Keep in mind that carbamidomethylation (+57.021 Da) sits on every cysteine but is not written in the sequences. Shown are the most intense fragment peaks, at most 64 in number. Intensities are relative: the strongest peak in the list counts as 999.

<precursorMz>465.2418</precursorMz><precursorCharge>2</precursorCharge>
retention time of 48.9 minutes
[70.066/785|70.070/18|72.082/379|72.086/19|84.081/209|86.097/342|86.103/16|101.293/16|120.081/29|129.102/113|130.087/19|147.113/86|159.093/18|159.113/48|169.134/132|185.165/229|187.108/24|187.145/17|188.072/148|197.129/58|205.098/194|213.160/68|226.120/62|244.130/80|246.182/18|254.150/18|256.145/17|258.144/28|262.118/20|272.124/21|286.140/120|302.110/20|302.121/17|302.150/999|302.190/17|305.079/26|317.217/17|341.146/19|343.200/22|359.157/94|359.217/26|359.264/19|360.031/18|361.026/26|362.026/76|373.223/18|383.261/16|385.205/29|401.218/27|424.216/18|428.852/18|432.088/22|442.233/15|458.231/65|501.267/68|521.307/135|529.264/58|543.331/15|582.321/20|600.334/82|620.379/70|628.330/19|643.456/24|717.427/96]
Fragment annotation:
| m/z | ion |
|---|---|
| 302.150 | y2 |
| 70.066 | P immonium |
| 72.082 | V immonium |
| 86.097 | L/I immonium |
| 185.165 | int. IV-CO |
| 84.081 | K-NH3 immonium |
| 205.098 | y1 |
| 169.134 | int. VP-CO |
| 286.140 | int. DGI |
| 359.157 | b3 |
| 600.334 | a6 |
| 244.130 | b2 |
| 501.267 | a5 |
| 213.160 | int. IV |
| 226.120 | b2-H2O |
| 529.264 | b5 |
| 197.129 | int. VP |
| 401.218 | y3 |
| 628.330 | b6 |
| 341.146 | b3-H2O |
| 159.093 | W immonium |
Peptide candidates:
* DKDGIVPW (confident)
Modifications: none; Explained intensity: 73%; Bond coverage: 5 of 7; Species: Sordaria macrospora; Stretches of unproven order: D1-K2, G4-I5

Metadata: Taxon: Sordaria macrospora. The study compares the proteomes of wild-type Sordaria macrospora sexual spores (ascospores) and vegetative mycelium to understand spore stress resistance. Three biological replicates per stage were analysed by label-free quantitative LC-MS after gel fractionation of each sample. Sample conditions: genotype: wild type; medium: SWG medium. Digestion of the proteins employed trypsin. Instrument: Q Exactive HF (fragmentation by HCD).